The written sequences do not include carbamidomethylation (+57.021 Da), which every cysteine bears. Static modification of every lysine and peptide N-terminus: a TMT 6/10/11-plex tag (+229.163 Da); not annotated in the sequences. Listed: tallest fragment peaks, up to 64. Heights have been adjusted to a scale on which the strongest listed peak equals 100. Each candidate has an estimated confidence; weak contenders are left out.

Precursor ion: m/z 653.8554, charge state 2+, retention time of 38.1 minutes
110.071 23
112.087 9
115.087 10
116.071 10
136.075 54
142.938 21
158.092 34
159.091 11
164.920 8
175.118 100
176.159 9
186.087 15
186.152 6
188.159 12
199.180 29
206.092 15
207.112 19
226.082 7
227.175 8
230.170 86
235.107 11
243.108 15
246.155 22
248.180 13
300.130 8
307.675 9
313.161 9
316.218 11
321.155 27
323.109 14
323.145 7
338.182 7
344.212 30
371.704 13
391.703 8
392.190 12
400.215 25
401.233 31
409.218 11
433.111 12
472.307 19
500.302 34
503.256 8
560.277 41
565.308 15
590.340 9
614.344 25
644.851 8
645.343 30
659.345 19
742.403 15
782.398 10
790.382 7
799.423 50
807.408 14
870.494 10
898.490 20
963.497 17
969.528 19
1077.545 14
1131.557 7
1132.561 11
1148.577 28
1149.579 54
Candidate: NGVNQGVAYR
Confidence in the match: confident, 99%
Other candidates: none close
Modified residues: only the fixed ones | Chemical formula: C53[13C]4H92N17[15N]O17 | Theoretical neutral mass: 1305.6992 Da | Bonds covered: 9 of 9 | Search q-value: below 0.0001 | Taxon: Mus musculus | Observed mass: 1305.696 Da
Assigned peaks: 175.118 y1, 230.170 whole tag, 136.075 Imm-Y, 799.423 b6, 158.092 y1-NH3, 500.302 b3, 401.233 b2, 344.212 b1, 645.343 p-NH3++, 321.155 y2-NH3, 614.344 b4, 898.490 b7, 207.112 int AY-CO, 969.528 b8, 472.307 a3, 963.497 y9, 186.087 int QG, 742.403 b5, 565.308 y5, 243.108 int NQ, 807.408 y7, 392.190 y3-NH3, 409.218 y3, 316.218 a1, 235.107 int AY, 870.494 a7, 782.398 b6-NH3, 112.087 Imm-R-NH3, 300.130 int NQG, 644.851 p-H2O++, 338.182 y2, 790.382 y7-NH3

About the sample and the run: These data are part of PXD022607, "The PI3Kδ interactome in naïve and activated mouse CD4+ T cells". Origin (species): Mus musculus. Recorded for this sample: material: CD4+ T cell blasts; extract: streptavidin affinity purification; mixed: p110δ-AviTag vs control pull-down, unstimulated vs TCR-stimulated. Digestion was done with trypsin. Fragmentation: HCD; instrument: Q Exactive Plus.